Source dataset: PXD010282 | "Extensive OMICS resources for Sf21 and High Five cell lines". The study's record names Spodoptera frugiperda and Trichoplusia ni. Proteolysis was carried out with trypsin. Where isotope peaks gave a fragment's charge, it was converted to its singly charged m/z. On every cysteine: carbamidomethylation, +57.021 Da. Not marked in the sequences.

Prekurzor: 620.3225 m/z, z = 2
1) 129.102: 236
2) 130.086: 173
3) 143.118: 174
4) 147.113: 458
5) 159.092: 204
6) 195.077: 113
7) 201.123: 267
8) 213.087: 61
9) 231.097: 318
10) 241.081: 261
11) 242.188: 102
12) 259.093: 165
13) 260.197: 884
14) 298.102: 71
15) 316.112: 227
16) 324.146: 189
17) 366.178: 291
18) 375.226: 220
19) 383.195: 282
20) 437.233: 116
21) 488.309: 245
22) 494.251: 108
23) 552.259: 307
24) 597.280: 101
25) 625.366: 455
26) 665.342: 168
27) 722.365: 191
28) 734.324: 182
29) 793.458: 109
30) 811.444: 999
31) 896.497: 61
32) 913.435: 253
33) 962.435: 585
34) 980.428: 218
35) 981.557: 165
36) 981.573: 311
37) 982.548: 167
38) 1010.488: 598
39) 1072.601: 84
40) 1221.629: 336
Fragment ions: 129.102 is y1-H2O | 130.086 is y1-NH3 | 147.113 is y1 | 159.092 is immonium W | 231.097 is a2 | 241.081 is b2-H2O | 242.188 is y2-H2O | 259.093 is b2 | 260.197 is y2 | 298.102 is b3-H2O | 316.112 is b3 | 324.146 is int(WH) | 366.178 is int(HID) | 375.226 is y3 | 437.233 is int(IWH) | 488.309 is y4 | 494.251 is int(GIWH) | 552.259 is int(WHID) | 625.366 is y5 | 734.324 is b6-H2O | 811.444 is y6 | 962.435 is b8-H2O | 981.557 is y8
Call: EEGIWHIDLK
Estimated probability: 99%
Error: +0.7 ppm
Share of listed intensity explained: 67%
Bond coverage: 8 of 9
Source protein: Hydroxysteroid dehydrogenase-like protein 2 (LOC113494723, A0A7E5VKX6)
Residues: 358-367
Precursor neutral mass: 1238.630 Da
Residues whose order the peaks leave open: none